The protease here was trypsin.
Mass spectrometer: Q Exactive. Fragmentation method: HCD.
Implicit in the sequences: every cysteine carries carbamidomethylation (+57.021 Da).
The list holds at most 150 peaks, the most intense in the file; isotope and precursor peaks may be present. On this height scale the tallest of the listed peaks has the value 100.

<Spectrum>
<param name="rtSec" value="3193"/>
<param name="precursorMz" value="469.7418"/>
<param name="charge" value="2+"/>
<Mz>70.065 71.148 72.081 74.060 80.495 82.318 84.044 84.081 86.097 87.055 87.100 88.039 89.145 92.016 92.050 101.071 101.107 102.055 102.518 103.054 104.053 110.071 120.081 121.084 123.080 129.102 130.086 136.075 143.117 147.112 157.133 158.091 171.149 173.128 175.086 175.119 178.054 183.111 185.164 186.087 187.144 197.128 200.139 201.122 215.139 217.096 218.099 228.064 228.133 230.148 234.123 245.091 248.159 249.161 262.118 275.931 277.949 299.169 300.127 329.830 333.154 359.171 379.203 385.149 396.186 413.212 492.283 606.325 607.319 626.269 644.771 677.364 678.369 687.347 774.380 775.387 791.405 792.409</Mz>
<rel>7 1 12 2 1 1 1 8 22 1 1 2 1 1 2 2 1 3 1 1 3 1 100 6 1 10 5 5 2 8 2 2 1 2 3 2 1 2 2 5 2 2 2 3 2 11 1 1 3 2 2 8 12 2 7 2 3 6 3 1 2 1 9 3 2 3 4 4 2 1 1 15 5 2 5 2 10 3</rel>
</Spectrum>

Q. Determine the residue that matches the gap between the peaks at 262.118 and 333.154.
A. Gap: 71.036 | Match: alanine (A) | Residue mass: 71.037

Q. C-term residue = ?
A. The residue is lysine (K).

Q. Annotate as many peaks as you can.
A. 147.112 [y1]; 248.159 [y2]; 379.203 [y3]; 492.283 [y4]; 606.325 [y5]; 677.364 [y6]; 791.405 [y7]; 262.118 [b2]; 333.154 [b3]; 129.102 [y1-H2O]; 130.086 [y1-NH3]; 230.148 [y2-H2O]; 774.380 [y7-NH3]; 245.091 [b2-NH3]; 234.123 [a2]; 158.091 [internal NA-CO]; 186.087 [internal NA]; 200.139 [internal NL-CO]; 228.133 [internal NL]; 299.169 [internal ANL]; 300.127 [internal NAN]; 359.171 [internal NLM]; 413.212 [internal NANL]; 74.060 [immonium T]; 84.081 [immonium K-NH3]; 86.097 [immonium L/I]; 87.055 [immonium N]; 101.107 [immonium K]; 104.053 [immonium M]; 120.081 [immonium F]; 87.100 [immonium L/I 13C]; 121.084 [immonium F 13C]; 249.161 [y2 13C]; 678.369 [y6 13C]; 775.387 [y7-NH3 13C]; 792.409 [y7 13C]

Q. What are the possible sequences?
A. FNANLMTK (confidence 99%)

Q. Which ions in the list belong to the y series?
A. y1, y2, y3, y4, y5, y6 and y7.